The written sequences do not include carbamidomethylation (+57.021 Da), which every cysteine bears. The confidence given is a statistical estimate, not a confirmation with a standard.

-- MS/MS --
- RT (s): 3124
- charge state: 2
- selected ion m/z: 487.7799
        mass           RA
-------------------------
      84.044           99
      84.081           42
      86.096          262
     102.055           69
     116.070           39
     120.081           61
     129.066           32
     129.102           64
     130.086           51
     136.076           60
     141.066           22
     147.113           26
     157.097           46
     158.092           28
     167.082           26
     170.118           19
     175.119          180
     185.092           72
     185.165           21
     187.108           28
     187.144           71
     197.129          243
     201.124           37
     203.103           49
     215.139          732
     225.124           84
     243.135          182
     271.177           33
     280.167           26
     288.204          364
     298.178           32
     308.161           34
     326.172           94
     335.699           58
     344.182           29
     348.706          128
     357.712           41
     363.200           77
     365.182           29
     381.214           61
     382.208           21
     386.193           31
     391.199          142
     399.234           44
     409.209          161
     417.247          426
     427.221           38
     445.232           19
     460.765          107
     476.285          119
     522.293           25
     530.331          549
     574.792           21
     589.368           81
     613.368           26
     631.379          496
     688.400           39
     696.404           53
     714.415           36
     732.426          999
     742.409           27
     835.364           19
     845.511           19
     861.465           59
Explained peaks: 732.43 y6 | 215.14 a2 | 530.33 y4 | 631.38 y5 | 417.25 y3 | 288.20 y2 | 86.10 imm L/I | 243.14 b2 | 175.12 y1 | 84.04 imm E-H2O | 326.17 b3-H2O | 225.12 b2-H2O | 185.09 int. TT-H2O | 102.06 a1 | 203.10 int. TT | 399.23 y3-H2O | 357.71 y6-H2O²⁺ | 427.22 b4-H2O | 714.42 y6-H2O | 271.18 y2-NH3 | 344.18 b3 | 158.09 y1-NH3 | 613.37 y5-H2O | 445.23 b4 | 845.51 y7
Candidate sequences:
1. ELTTLEIR (0.99)
Theoretical neutral mass: 973.5444 Da; Intensity explained: 69%; Backbone bonds with an ion: 7 of 7; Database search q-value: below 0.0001; Protein match: Transcription termination factor mterf5 (KIW84_014400, A0A9D5BMZ1); Residues: 135-142; Species: Pisum sativum

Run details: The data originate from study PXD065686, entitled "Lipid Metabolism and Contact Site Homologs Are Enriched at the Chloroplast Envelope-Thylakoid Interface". The material is from Lathyrus oleraceus. Sample conditions: material: chloroplast membrane fraction; extract: sucrose gradient membrane fraction, in-gel tryptic digest. The protease used was trypsin. For these measurements the instrument was Orbitrap Eclipse.